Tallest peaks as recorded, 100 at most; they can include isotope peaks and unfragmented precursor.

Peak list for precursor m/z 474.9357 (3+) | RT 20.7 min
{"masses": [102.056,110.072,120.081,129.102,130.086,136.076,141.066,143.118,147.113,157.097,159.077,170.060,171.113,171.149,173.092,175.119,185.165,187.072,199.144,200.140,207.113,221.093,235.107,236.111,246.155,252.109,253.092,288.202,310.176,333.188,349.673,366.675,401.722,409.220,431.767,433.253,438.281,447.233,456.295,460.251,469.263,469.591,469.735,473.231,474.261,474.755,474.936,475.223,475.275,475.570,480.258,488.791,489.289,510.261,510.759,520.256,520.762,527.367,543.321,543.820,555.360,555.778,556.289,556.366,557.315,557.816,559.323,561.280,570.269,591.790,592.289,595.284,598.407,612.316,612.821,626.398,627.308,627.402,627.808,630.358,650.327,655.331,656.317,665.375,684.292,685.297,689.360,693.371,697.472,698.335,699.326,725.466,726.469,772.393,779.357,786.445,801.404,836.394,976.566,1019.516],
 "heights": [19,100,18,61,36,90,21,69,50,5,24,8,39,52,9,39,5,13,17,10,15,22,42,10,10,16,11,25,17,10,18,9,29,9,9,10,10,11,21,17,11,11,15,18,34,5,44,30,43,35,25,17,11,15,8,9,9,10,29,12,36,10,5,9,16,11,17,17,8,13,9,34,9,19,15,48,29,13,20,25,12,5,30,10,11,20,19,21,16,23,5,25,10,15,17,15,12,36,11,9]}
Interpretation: RVLSVAVHNHYK (prob. 99%)
Modified residues: none | Chemical formula: C64H103N21O16 | Monoisotopic mass: 1421.7892 Da | Precursor mass error: -2.7 ppm | Share of listed intensity explained: 39% | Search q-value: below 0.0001 | Order taken from the database: R1-S4
Peak annotations:
- y1 +K, 147.113
- y2 +Y, 310.176
- y3 +H, 447.233
- y4 +N, 561.280
- y5 +H, 698.335
- y5++, 349.673
- b4, 456.295
- b5 +V, 555.360
- b6 +A, 626.398
- b7 +V, 725.466
- b8++ +H, 431.767
- b9 +N, 976.566
- b9++, 488.791
- b10++ +H, 557.315
- y1-H2O, 129.102
- y1-NH3, 130.086
- b2-NH3++, 120.081
- b4-H2O, 438.281
- a5, 527.367
- a6, 598.407
- a7, 697.472
- parent-NH3+++, 469.263
- parent+++, 474.936
- imm. H, 110.072
- imm. Y, 136.076
- parent+++ isotope, 475.275
- b9++ isotope, 489.289
- b5 isotope, 556.366
- b10++ isotope, 557.816
- b6 isotope, 627.402
- b7 isotope, 726.469
Likely co-fragmented peptide: LYRPYHDAYAR, 3+, precursor 475.57. Ions: y1 175.119, y2 246.155, y3 409.220, b3 433.253, y4 480.258, y5 595.284, b5 693.371

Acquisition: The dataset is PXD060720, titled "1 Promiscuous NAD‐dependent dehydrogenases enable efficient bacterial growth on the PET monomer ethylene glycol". Biological source: Paracoccus denitrificans SD1. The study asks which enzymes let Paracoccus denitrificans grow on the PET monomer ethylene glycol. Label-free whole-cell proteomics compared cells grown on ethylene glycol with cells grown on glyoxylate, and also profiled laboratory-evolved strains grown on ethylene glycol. Sample conditions: material: cells. Digestion: trypsin. MS instrument: Orbitrap Exploris 480 | fragmentation: HCD.